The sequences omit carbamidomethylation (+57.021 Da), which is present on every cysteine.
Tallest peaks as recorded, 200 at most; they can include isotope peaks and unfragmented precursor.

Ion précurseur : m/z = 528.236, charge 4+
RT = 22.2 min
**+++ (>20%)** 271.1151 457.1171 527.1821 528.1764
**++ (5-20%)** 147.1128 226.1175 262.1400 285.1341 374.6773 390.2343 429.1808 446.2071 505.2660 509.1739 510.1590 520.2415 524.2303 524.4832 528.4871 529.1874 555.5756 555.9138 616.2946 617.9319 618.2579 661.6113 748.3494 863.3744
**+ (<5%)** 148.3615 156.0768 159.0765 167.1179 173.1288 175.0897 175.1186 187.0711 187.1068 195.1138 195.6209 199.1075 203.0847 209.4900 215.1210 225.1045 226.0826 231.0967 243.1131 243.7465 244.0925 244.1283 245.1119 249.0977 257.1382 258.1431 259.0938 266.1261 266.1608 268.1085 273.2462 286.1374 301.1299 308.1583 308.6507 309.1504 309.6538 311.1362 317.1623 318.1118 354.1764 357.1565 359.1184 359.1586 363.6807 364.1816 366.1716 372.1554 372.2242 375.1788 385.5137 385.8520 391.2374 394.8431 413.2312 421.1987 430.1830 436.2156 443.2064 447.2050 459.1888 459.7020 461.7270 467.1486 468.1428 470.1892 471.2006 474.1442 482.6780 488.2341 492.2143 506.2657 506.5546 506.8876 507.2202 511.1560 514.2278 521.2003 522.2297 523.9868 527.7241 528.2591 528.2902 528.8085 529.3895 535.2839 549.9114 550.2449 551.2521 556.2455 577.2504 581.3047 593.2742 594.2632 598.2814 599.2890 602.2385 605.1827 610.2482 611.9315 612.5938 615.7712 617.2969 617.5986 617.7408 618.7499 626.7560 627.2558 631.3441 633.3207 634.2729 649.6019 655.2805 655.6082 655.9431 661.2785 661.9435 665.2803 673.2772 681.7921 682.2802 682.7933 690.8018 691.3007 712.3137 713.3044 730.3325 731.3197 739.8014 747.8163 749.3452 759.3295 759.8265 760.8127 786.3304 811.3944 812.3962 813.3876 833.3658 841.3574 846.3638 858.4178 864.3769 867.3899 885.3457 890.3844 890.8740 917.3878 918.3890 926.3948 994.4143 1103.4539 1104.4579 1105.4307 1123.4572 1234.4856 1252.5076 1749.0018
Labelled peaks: 147.11 (y1), 262.14 (y2), 390.23 (y3), 195.62 (y3(2+)), 505.27 (y4), 633.32 (y5), 317.16 (y5(2+)), 748.35 (y6), 374.68 (y6(2+)), 863.37 (y7), 994.41 (y8), 1123.46 (y9), 1252.51 (y10), 626.76 (y10(2+)), 690.80 (y11(2+)), 759.33 (y12(2+)), 506.55 (y12(3+)), 555.58 (y13(3+)), 890.38 (y14(2+)), 617.60 (y15(3+)), 661.28 (y16(3+)), 446.21 (b4), 593.27 (b5), 730.33 (b6), 681.79 (b11(2+)), 655.28 (b16(3+)), 244.13 (y2-H2O), 245.11 (y2-NH3), 372.22 (y3-H2O), 187.11 (y3-NH3(2+)), 488.23 (y4-NH3), 616.29 (y5-NH3), 308.16 (y5-H2O(2+)), 308.65 (y5-NH3(2+)), 731.32 (y6-NH3), 1234.49 (y10-H2O), 617.74 (y10-H2O(2+)), 682.28 (y11-NH3(2+)), 917.39 (y15-NH3(2+)), 243.11 (b2-NH3), 429.18 (b4-NH3), 713.30 (b6-NH3), 357.16 (b6-NH3(2+)), 615.77 (b10-NH3(2+)), 673.28 (b11-NH3(2+)), 318.11 (internal MAD), 359.12 (internal DDQ), 359.16 (internal DKD), 413.23 (internal FHK), 471.20 (internal ADFH), 474.14 (internal DDQD), 528.26 (internal DFHK), 309.15 (y5-NH3(2+)+i), 309.65 (y5-NH3(2+)+2i), 375.18 (y6(2+)+i), 391.24 (y3+i), 430.18 (b4-NH3+i), 506.27 (y4+i), 506.89 (y12(3+)+i), 507.22 (y12(3+)+2i), 555.91 (y13(3+)+i), 556.25 (y13(3+)+2i), 617.30 (y5-NH3+i), 627.26 (y10(2+)+i), 661.61 (y16(3+)+i), 661.94 (y16(3+)+2i), 691.30 (y11(2+)+i), 759.83 (y12(2+)+i), 864.38 (y7+i)
Sequences that fit:
  KMADFHKEEMDDQDKDK (confidence 99%)
Mods: none; Chemical formula: C87H136N24O33S2; Monoisotopic mass: 2108.9143 Da; Explained intensity: 32%; Bonds covered: 16 of 16; Neutral mass: 2108.915 Da; Residues whose order the peaks leave open: none

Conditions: Source organism: Homo sapiens. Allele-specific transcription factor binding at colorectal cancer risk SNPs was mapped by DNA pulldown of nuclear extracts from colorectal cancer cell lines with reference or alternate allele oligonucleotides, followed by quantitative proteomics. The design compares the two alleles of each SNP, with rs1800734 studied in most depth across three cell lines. The sample: strain: COLO320. Enzymatic digestion was performed using trypsin. For these spectra the fragmentation method was HCD.